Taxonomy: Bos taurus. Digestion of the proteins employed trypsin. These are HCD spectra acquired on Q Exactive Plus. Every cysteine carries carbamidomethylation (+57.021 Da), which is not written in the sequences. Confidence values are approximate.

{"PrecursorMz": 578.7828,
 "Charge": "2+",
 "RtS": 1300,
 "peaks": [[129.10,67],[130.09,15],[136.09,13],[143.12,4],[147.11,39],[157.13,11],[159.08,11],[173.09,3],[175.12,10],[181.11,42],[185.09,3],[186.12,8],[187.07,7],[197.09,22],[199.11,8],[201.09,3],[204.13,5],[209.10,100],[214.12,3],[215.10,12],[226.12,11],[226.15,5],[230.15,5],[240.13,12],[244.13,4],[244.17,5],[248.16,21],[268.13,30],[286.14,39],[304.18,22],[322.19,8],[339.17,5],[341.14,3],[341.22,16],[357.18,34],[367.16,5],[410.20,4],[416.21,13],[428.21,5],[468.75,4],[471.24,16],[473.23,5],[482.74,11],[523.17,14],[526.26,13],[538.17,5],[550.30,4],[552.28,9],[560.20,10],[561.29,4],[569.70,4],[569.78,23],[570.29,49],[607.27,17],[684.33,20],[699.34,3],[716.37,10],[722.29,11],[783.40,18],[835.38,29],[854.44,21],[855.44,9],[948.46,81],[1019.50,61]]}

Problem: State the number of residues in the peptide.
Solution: It has 10 residues.

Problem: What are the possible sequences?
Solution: HALLDREESS
Match confidence: 99%

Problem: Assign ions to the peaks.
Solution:
607.27  y5
722.29  y6
835.38  y7
948.46  y8
1019.50  y9
209.10  b2
322.19  b3
550.30  b5
482.74  b8^2
526.26  b9^2
304.18  b3-H2O
181.11  a2
569.78  prec-H2O^2

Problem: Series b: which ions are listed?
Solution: b2, b3, b5, b8 and b9.

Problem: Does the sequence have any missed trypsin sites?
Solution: Missed sites: 1, after R6.

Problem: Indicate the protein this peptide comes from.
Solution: Phakinin (BFSP2, Q28177), residues 406 to 415.